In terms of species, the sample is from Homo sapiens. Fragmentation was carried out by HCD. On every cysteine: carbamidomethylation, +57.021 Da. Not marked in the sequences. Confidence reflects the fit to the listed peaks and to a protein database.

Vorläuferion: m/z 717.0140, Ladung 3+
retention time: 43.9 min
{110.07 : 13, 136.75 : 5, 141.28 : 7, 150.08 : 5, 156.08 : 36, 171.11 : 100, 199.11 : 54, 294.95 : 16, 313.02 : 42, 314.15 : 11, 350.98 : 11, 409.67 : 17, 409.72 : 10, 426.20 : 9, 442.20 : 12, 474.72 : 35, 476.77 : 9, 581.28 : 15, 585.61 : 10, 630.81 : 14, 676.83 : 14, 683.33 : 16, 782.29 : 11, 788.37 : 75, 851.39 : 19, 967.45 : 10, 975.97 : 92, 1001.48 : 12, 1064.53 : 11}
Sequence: TPPTAVTEHDVNVAFQQSAH (0.90)
Chemical formula: C93H141N27O32 | From protein: Gamma-tubulin complex component 4 (TUBGCP4, Q9UGJ1) | Organism: Homo sapiens | Neutral mass: 2148.020 Da
Labelled peaks: 110.07 = Imm-H, 156.08 = y1+, 171.11 = a2+, 199.11 = b2+, 314.15 = y3+, 442.20 = y4+, 788.37 = y7+, 967.45 = y18-NH3++, 975.97 = y18++, 1001.48 = y9+